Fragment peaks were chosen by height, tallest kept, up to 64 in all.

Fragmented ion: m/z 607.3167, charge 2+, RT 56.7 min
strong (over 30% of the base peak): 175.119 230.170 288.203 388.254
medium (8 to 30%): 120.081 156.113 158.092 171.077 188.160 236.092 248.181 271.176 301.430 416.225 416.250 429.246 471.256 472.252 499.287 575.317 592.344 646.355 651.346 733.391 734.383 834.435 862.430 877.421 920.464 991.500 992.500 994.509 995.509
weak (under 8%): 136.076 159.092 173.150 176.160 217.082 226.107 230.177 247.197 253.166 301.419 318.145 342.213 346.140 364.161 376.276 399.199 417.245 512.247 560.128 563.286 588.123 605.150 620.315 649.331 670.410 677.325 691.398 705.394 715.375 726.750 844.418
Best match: [TMT6plex]-WM[Oxidation]FSEIR
Conf.: firm
Precursor error: +2.0 ppm; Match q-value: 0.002; Taxon: Mus musculus; Neutral mass: 1212.619 Da; Stretches of unproven order: F3-S4
Identified fragments: [(120.081, "imm. F"), (158.092, "y1-NH3"), (159.092, "imm. W"), (175.119, "y1"), (230.170, "whole tag"), (271.176, "y2-NH3"), (288.203, "y2"), (388.254, "a1"), (416.250, "b1"), (417.245, "y3"), (499.287, "b2-CH4SO"), (563.286, "b2"), (575.317, "prec-CH4SO²⁺"), (646.355, "b3-CH4SO"), (651.346, "y5"), (733.391, "b4-CH4SO"), (734.383, "y6-CH4SO"), (862.430, "b5-CH4SO")]

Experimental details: The sample derives from Mus musculus. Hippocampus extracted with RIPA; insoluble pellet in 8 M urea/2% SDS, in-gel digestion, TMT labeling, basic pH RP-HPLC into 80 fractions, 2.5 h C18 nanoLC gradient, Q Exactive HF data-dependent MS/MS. Conditions of this sample: run type: fraction series; material: hippocampus; time: 12 months of age; extract: RIPA-insoluble fraction (8 M urea, 2% SDS); tmt mix: wild type and N40K transgenic; fraction: 32. The protease here was trypsin. Instrument: Q Exactive HF, HCD.